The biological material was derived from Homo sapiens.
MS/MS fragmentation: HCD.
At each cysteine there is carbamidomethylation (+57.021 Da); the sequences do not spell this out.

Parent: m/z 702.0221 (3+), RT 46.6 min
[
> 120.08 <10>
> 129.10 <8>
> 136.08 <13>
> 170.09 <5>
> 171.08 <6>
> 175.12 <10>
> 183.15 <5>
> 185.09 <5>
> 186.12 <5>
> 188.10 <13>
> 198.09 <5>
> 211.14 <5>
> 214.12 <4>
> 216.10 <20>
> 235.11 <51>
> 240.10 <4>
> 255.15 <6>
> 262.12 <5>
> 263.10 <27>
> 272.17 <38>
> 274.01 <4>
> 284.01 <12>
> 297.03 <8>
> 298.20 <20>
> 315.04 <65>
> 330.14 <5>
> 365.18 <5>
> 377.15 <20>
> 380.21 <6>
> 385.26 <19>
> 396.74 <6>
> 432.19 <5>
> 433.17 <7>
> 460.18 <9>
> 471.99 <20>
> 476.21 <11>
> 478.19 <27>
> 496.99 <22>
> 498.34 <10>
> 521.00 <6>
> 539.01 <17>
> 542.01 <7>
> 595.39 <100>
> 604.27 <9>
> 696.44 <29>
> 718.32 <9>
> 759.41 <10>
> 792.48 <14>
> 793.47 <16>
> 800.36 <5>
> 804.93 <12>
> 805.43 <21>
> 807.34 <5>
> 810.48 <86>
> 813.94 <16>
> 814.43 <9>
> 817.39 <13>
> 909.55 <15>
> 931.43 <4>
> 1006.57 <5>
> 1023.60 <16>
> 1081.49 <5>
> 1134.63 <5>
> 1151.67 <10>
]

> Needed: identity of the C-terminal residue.
It is arginine (R).

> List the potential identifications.
DFNTPSYQQNVNTPILPR (prob. 99%)

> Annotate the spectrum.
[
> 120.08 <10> Imm-F
> 129.10 <8> none
> 136.08 <13> Imm-Y
> 170.09 <5> none
> 171.08 <6> none
> 175.12 <10> y1
> 183.15 <5> internal PI-CO
> 185.09 <5> internal PS
> 186.12 <5> internal NV-CO
> 188.10 <13> internal NT-CO
> 198.09 <5> internal NT-H2O
> 211.14 <5> internal PI
> 214.12 <4> internal NV
> 216.10 <20> internal NT
> 235.11 <51> a2
> 240.10 <4> none
> 255.15 <6> y2-NH3
> 262.12 <5> internal FN
> 263.10 <27> b2
> 272.17 <38> y2
> 274.01 <4> none
> 284.01 <12> none
> 297.03 <8> none
> 298.20 <20> y5²⁺
> 315.04 <65> none
> 330.14 <5> none
> 365.18 <5> none
> 377.15 <20> b3
> 380.21 <6> none
> 385.26 <19> y3
> 396.74 <6> y7-H2O²⁺
> 432.19 <5> none
> 433.17 <7> none
> 460.18 <9> b4-H2O
> 471.99 <20> none
> 476.21 <11> internal PSYQ
> 478.19 <27> b4
> 496.99 <22> none
> 498.34 <10> y4
> 521.00 <6> none
> 539.01 <17> none
> 542.01 <7> none
> 595.39 <100> y5
> 604.27 <9> internal PSYQQ
> 696.44 <29> y6
> 718.32 <9> internal PSYQQN
> 759.41 <10> none
> 792.48 <14> y7-H2O
> 793.47 <16> none
> 800.36 <5> none
> 804.93 <12> y14-H2O²⁺
> 805.43 <21> y14-H2O²⁺ 13C
> 807.34 <5> b7-H2O
> 810.48 <86> y7
> 813.94 <16> y14²⁺
> 814.43 <9> none
> 817.39 <13> none
> 909.55 <15> y8
> 931.43 <4> none
> 1006.57 <5> y9-NH3
> 1023.60 <16> y9
> 1081.49 <5> none
> 1134.63 <5> y10-NH3
> 1151.67 <10> none
]

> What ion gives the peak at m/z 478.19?
m/z 478.19 is b4: the first 4 residues (DFNT), charge 1+.

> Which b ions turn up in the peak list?
b2, b3 and b4.

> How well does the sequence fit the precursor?
We calculate m/z 702.0201, so the error is +2.8 ppm.

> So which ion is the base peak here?
Ion: y5. m/z: 595.39. Corresponds to the last 5 residues (PILPR), charge 1+.